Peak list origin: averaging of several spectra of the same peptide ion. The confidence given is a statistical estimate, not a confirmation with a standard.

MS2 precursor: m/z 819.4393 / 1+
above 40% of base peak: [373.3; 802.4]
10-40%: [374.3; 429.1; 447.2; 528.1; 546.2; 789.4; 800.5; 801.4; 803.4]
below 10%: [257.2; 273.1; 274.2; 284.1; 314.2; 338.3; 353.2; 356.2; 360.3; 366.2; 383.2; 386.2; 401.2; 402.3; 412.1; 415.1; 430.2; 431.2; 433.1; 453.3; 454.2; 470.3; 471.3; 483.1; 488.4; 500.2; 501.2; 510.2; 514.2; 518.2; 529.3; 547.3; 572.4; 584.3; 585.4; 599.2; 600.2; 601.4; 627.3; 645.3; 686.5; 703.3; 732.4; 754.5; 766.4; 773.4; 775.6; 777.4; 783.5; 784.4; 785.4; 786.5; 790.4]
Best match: SMLDVVR, 0.99
PTMs: none
Molecular formula: C34H62N10O11S
Calculated mass: 818.4320 Da
Intensity explained: 52%
Bond coverage: 3 of 6
Source protein: Protein GrpE (grpE, P09372)
Residues: 129-135
Protein's organism: Escherichia coli
Peaks accounted for: y3 = 373.3; y4 = 488.4; b4 = 447.2; b5 = 546.2; b4-H2O = 429.1; precursor-H2O = 801.4; precursor-NH3 = 802.4; y3 M+1 = 374.3; b5 M+1 = 547.3

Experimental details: Source organism: Escherichia coli. Spectra were acquired by CID fragmentation. MS2 resolution: low (0.5 m/z tolerance).